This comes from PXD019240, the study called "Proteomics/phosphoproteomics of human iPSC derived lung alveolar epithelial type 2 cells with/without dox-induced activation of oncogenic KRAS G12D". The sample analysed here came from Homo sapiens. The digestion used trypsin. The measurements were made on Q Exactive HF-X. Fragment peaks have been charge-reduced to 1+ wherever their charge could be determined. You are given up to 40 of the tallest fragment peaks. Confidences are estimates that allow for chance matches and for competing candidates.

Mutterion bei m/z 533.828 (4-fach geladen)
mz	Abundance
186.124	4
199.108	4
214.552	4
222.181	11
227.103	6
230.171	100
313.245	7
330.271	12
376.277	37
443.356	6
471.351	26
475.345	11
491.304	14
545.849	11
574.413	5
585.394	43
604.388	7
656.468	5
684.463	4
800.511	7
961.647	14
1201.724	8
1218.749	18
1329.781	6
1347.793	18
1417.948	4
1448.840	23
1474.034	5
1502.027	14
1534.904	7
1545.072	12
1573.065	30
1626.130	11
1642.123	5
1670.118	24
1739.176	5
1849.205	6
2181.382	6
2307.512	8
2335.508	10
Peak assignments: {"whole tag": 230.171, "a1": 330.271, "y1": 376.277, "a2": 443.356, "b2": 471.351, "y2": 491.304, "y5++": 545.849, "b3": 585.394, "y3": 604.388, "a4": 656.468, "b4": 684.463, "y4": 961.647, "y6-NH3": 1201.724, "y6": 1218.749, "y7-H2O": 1329.781, "y7": 1347.793, "y8": 1448.840}
Sequence: K(tmt)LNVTEQEK(tmt)IDK(tmt) (tentative) / (tmt)-KLNVTEQEK(tmt)IDK(tmt) (tentative)
The site of the modification is ambiguous.
Protein: Alpha-enolase (ENO1, P06733)
Protein positions: 81-92
Precursor neutral mass: 2131.283 Da